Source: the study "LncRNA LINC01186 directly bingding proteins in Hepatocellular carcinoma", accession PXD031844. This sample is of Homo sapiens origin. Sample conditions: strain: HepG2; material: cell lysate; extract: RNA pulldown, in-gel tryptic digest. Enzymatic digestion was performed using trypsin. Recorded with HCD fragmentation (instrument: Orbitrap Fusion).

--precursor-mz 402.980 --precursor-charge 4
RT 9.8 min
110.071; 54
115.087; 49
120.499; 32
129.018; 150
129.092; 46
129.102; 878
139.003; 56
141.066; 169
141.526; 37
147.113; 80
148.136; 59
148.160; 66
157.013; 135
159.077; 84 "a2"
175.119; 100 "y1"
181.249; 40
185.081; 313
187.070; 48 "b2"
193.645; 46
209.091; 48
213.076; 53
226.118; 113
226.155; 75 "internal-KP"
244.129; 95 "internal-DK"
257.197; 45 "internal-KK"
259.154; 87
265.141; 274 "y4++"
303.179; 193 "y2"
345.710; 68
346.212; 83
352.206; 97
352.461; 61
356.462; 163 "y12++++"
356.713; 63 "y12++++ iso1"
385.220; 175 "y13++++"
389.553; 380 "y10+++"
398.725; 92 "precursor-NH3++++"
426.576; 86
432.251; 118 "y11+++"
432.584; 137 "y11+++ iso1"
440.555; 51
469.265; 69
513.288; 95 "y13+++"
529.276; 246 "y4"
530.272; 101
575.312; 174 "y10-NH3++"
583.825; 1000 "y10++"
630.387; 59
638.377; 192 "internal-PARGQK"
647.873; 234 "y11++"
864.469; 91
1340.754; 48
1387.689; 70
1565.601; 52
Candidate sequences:
1. ADKKPARGQKPEQR - confident, 99%
Modifications: none
Molecular formula: C67H117N25O21
Explained intensity: 54%
Backbone bonds with an ion: 7 of 13
Taxon: Homo sapiens
Neutral mass: 1607.891 Da